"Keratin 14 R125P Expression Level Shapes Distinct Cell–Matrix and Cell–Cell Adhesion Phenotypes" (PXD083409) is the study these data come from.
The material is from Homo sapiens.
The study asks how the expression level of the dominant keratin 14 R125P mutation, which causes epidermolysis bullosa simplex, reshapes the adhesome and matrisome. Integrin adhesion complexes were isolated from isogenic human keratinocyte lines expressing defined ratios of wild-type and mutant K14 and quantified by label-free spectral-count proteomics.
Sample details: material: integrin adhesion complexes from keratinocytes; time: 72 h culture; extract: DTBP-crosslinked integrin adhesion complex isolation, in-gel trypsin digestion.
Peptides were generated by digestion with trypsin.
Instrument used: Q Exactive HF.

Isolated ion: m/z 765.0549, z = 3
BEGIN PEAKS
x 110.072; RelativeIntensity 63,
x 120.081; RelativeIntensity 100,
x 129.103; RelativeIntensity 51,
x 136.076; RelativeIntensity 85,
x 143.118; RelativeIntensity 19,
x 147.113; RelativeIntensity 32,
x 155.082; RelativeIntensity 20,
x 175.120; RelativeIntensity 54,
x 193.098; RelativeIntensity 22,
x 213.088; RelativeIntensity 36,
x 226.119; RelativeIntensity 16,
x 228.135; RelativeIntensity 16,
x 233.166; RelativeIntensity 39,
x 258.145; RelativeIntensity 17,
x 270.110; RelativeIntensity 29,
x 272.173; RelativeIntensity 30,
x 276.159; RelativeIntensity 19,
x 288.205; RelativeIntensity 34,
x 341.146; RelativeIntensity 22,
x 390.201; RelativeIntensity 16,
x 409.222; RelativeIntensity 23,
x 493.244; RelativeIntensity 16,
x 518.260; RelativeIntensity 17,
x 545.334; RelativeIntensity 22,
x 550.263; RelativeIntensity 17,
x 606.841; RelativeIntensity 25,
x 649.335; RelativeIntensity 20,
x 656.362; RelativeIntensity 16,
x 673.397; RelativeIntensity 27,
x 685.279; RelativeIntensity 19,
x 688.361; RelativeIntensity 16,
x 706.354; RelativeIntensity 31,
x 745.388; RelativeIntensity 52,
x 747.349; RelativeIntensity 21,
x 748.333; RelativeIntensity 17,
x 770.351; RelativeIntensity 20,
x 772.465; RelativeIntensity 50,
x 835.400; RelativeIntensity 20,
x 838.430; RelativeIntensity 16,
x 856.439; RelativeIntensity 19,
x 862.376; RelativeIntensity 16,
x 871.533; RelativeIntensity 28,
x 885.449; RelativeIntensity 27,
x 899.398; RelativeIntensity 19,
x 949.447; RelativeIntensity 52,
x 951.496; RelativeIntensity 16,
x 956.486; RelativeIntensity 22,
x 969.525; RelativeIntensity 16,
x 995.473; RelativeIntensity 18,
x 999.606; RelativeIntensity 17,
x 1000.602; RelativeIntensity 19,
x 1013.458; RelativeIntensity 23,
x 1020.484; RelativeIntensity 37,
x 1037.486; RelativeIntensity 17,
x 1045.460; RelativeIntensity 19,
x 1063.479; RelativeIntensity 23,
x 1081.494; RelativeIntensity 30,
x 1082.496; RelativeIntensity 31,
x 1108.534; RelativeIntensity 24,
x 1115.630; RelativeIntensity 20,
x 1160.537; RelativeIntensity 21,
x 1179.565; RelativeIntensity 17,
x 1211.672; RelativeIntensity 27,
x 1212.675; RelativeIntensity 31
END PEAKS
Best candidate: unknown
Neutral mass: 2292.143 Da